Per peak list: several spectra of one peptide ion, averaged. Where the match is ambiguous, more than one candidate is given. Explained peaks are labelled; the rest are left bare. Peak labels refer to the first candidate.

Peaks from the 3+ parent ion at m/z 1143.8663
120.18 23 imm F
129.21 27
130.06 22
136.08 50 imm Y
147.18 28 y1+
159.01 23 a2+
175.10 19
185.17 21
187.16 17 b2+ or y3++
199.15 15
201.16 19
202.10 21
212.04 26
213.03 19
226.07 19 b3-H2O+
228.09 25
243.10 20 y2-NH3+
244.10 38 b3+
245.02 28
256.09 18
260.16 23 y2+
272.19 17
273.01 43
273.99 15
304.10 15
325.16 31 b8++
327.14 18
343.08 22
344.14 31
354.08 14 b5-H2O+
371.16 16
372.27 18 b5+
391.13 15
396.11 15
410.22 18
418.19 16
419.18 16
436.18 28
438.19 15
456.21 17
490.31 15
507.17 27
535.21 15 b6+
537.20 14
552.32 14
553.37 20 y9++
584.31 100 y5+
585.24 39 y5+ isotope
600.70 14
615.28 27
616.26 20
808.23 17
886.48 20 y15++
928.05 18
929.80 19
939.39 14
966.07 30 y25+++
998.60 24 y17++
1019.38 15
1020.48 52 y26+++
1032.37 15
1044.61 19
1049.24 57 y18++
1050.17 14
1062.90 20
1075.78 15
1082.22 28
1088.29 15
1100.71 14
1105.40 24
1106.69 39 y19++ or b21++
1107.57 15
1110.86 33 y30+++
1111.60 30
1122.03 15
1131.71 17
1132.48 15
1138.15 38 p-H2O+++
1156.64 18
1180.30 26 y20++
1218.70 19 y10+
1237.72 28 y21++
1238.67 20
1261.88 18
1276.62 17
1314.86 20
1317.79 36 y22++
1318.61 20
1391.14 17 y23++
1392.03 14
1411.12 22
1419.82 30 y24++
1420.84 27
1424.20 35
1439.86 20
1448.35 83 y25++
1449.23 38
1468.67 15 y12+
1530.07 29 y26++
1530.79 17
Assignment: VSGGAYGGFC[Carbamidomethyl]DFDTHSGVFSYLSYRDPNLLK
Match probability: 99%
Also possible: n/a
Elemental formula: C155H221N39O48S | Matched intensity: 44% | Cleavages seen: 18 of 30 | Residues the ladder does not order: S2-G3, G4-A5, F12-D13, H15-S16, G17-F19, S20-Y21, S23-D26, P27-L29

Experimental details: The sample was taken from Zea mays. The data were collected using HCD fragmentation. Low-resolution MS/MS; allow 0.5 m/z on fragment masses.